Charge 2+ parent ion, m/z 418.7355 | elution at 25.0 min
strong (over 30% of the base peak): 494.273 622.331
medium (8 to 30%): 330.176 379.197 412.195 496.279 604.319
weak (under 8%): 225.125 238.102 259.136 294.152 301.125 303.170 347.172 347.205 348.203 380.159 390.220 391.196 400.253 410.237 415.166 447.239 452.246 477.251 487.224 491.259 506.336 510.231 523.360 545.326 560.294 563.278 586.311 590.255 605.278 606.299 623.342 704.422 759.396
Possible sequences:
- TLQFATR (95%)
Calculated mass: 835.4552 Da
Intensity explained: 54%
Bond coverage: 3 of 6
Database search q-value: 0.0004
From protein: Glucans biosynthesis glucosyltransferase H (opgH, B8GX72)
Protein's organism: Caulobacter vibrioides
Neutral mass: 835.456 Da
Fragment annotation: {"y(2)-NH3+": 259.136, "y(3)-NH3+": 330.176, "internal-QFA": 347.172, "y(3)+": 347.205, "y(4)-NH3+": 477.251, "y(4)+": 494.273, "y(5)-H2O+": 604.319, "y(5)+": 622.331}

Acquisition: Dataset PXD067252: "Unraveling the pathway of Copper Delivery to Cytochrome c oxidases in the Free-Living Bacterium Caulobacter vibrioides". The sample under study is from Caulobacter vibrioides NA1000. Sample conditions: strain: NA1000; material: whole cells. The digest was prepared with trypsin. Instrument of acquisition: timsTOF Pro.